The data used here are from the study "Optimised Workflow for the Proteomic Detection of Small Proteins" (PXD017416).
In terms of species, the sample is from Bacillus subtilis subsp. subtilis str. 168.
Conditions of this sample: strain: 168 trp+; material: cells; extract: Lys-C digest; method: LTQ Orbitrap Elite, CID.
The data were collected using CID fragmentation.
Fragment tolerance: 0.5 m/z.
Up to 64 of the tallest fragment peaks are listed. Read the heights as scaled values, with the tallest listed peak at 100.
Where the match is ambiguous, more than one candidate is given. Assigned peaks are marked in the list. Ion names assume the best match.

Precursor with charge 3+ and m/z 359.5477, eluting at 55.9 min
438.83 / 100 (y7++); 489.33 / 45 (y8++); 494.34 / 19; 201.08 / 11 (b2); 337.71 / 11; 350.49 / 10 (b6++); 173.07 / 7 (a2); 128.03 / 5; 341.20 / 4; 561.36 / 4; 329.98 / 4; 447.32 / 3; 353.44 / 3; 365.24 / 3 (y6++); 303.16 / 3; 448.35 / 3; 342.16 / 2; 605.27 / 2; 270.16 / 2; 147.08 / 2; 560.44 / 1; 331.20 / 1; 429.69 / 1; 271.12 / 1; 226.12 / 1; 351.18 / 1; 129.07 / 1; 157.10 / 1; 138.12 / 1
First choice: VTFPVRVMK [firm, 99%]
Elemental formula: C50H85N13O11S | Explained intensity: 70% | Cleavages seen: 4 of 8 | From protein: Purine nucleoside phosphorylase 1 (punA, P46354) | Taxon: Bacillus subtilis | Precursor neutral mass: 1075.621 Da